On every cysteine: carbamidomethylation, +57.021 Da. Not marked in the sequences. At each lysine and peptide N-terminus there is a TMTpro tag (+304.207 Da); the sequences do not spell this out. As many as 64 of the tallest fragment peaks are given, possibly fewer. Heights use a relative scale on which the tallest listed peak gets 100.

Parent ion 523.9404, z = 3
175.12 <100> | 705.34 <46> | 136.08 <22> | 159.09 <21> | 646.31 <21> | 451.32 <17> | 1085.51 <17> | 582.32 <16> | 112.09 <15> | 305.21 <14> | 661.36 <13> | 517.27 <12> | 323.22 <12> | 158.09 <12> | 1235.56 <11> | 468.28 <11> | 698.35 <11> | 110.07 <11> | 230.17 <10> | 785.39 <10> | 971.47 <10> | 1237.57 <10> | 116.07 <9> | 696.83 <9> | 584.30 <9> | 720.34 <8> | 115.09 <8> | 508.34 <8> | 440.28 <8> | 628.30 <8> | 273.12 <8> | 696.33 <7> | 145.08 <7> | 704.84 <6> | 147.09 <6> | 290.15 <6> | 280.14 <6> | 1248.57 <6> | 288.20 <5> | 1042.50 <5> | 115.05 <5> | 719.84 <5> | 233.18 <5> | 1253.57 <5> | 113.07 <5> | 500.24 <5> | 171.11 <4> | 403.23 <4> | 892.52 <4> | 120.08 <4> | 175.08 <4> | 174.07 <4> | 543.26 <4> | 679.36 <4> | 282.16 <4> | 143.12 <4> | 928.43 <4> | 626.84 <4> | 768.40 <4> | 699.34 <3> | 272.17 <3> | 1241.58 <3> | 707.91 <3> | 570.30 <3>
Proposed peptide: YNWRENLDR
Probability: 0.99
Formula: C63[13C]7H105N19[15N]2O20
Theoretical neutral mass: 1568.8020 Da
Mass error: -1.7 ppm
Explained intensity: 53%
Bond coverage: 8 of 8
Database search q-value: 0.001
Protein match: Prothrombin (F2, P00734)
Protein's organism: Homo sapiens
Precursor neutral mass: 1568.799 Da
Assignments:
R-NH3 immonium 112.09
Y immonium 136.08
y1-NH3 158.09
W immonium 159.09
y1 175.12
y2-NH3 273.12
y2 290.15
whole tag 305.21
y3 403.23
a1 440.28
b1 468.28
y4-NH3 500.24
y4 517.27
y8-NH3 2+ 543.26
b2 582.32
b6 2+ 584.30
y5-H2O 628.30
y5 646.31
b8 2+ 698.35
b3 768.40
y6-NH3 785.39
y7-NH3 971.47
y8-NH3 1085.51

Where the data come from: Source species: Homo sapiens. Cleavage enzyme: trypsin. Spectra from Orbitrap Exploris 480, fragmentation method HCD.